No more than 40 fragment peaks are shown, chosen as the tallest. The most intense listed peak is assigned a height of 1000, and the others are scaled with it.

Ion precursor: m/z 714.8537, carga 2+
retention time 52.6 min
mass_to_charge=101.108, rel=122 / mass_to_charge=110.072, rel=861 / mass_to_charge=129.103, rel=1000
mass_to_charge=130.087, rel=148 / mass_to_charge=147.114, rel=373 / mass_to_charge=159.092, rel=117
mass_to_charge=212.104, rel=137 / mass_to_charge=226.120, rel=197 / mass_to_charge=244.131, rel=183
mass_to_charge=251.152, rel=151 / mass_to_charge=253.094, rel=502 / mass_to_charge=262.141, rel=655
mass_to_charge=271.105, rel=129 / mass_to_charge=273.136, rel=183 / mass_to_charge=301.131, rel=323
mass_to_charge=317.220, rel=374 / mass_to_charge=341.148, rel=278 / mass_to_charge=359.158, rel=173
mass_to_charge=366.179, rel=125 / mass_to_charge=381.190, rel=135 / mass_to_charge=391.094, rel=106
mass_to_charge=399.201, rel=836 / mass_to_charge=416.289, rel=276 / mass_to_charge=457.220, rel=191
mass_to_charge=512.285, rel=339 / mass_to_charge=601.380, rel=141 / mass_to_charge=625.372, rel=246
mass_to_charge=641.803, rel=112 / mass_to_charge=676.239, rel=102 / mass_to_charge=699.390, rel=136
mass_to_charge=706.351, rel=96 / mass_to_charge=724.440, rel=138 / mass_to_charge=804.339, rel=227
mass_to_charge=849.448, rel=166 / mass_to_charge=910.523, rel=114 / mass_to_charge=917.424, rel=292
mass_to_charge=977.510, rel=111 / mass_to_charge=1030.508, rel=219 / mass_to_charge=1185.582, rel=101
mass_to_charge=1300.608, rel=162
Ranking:
  KDDC[Carbamidomethyl]WVIIHDK, 0.99
Mods: carbamidomethylation on C4 | Error: +4.3 ppm | Intensity explained: 77% | Bonds covered: 10 of 10 | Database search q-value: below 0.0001 | Protein match: L-lactate dehydrogenase (cytochrome) (CYB2, Q5AKX8) | Location: 14-24 | Observed mass: 1427.693 Da
Marked peaks: {"a1": 101.108, "imm(H)": 110.072, "y1-H2O": 129.103, "y1-NH3": 130.087, "y1": 147.114, "imm(W)": 159.092, "b2-H2O": 226.120, "b2": 244.131, "int. IH": 251.152, "int. HD": 253.094, "y2": 262.141, "b3-H2O": 341.148, "b3": 359.158, "int. IHD": 366.179, "y3-H2O": 381.190, "int. DDC[Carbamidomethyl]": 391.094, "y3": 399.201, "y4": 512.285, "y5": 625.372, "b10(2+)": 641.803, "y6": 724.440, "b6": 804.339, "y7": 910.523, "b7": 917.424, "b8": 1030.508, "y9": 1185.582, "y10": 1300.608}

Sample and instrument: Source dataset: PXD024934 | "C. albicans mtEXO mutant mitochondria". The analysed material came from Candida albicans. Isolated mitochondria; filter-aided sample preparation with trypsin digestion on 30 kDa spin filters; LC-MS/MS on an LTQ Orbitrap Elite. Sample conditions: material: isolated mitochondria; extract: FASP trypsin digest. The protein sample was treated with trypsin for digestion. These are HCD spectra acquired on LTQ Orbitrap Elite.